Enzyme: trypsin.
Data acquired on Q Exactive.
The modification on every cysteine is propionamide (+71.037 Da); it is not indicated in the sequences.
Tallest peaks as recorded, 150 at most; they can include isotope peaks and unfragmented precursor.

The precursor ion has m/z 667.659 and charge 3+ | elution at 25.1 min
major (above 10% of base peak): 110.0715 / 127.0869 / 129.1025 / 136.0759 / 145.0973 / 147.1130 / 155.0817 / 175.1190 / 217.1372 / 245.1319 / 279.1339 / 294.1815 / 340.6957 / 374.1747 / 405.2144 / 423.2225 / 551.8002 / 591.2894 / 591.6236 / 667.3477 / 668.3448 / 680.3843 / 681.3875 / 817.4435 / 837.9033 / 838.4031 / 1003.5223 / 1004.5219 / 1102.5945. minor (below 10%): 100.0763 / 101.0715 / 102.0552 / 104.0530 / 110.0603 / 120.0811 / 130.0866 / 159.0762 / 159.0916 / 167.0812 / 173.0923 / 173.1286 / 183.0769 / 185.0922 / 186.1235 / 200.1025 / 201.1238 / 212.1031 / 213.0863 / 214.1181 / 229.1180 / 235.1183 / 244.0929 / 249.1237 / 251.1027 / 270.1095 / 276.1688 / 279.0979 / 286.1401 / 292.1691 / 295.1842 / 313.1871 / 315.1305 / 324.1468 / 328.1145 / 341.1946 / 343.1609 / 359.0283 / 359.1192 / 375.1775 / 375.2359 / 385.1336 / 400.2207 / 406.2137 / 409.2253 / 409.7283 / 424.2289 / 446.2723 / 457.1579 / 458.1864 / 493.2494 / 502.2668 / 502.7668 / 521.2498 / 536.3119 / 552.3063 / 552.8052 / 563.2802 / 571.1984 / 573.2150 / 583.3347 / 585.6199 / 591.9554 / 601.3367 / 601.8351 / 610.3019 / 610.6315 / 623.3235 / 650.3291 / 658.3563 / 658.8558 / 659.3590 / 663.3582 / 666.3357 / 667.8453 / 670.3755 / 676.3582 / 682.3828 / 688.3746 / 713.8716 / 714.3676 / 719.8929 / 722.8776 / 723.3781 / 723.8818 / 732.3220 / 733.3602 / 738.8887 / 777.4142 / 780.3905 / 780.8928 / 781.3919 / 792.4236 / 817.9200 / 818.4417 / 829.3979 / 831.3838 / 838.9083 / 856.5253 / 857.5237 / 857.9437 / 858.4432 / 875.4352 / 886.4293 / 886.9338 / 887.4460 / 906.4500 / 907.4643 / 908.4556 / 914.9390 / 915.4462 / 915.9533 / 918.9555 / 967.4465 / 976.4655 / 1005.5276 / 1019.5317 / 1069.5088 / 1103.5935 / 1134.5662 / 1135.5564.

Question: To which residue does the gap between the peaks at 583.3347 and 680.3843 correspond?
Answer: The match is proline (P): gap 97.0496, residue mass 97.0528.

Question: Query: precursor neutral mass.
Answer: 1999.955 Da, the result of (m/z minus 1.00728) times 3.

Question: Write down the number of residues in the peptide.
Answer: The peptide has 18 residues.

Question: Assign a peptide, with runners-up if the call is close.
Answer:
#1 ATGPDDENVVWHPHAVTR (confidence 0.99)

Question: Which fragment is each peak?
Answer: 175.1190 -> y1; 276.1688 -> y2; 375.2359 -> y3; 446.2723 -> y4; 583.3347 -> y5; 292.1691 -> y5++; 680.3843 -> y6; 340.6957 -> y6++; 817.4435 -> y7; 409.2253 -> y7++; 1003.5223 -> y8; 502.2668 -> y8++; 1102.5945 -> y9; 551.8002 -> y9++; 601.3367 -> y10++; 658.3563 -> y11++; 722.8776 -> y12++; 780.3905 -> y13++; 837.9033 -> y14++; 886.4293 -> y15++; 591.2894 -> y15+++; 914.9390 -> y16++; 173.0923 -> b2; 663.3582 -> y6-NH3; 400.2207 -> y7-H2O++; 713.8716 -> y12-H2O++; 829.3979 -> y14-NH3++; 155.0817 -> b2-H2O; 212.1031 -> b3-H2O; 145.0973 -> a2; 159.0762 -> int(TG); 173.1286 -> int(VT-CO); 185.0922 -> int(PD-CO); 186.1235 -> int(NV-CO); 201.1238 -> int(VT); 213.0863 -> int(PD); 214.1181 -> int(NV); 235.1183 -> int(HP); 244.0929 -> int(EN); 270.1095 -> int(GPD); 313.1871 -> int(NVV); 324.1468 -> int(WH); 328.1145 -> int(PDD); 343.1609 -> int(ENV); 359.1192 -> int(DEN); 385.1336 -> int(GPDD); 457.1579 -> int(PDDE); 458.1864 -> int(DENV); 571.1984 -> int(PDDEN); 102.0552 -> immonium E; 110.0715 -> immonium H; 159.0916 -> immonium W; 341.1946 -> y6++ isotope; 409.7283 -> y7++ isotope; 502.7668 -> y8++ isotope; 552.3063 -> y9++ isotope; 552.8052 -> y9++ 2nd isotope; 591.6236 -> y15+++ isotope; 591.9554 -> y15+++ 2nd isotope; 601.8351 -> y10++ isotope; 658.8558 -> y11++ isotope; 659.3590 -> y11++ 2nd isotope; 681.3875 -> y6 isotope; 714.3676 -> y12-H2O++ isotope; 723.3781 -> y12++ isotope; 723.8818 -> y12++ 2nd isotope; 780.8928 -> y13++ isotope; 781.3919 -> y13++ 2nd isotope; 818.4417 -> y7 isotope; 838.4031 -> y14++ isotope; 838.9083 -> y14++ 2nd isotope; 886.9338 -> y15++ isotope; 915.4462 -> y16++ isotope; 915.9533 -> y16++ 2nd isotope; 1004.5219 -> y8 isotope; 1005.5276 -> y8 2nd isotope; 1103.5935 -> y9 isotope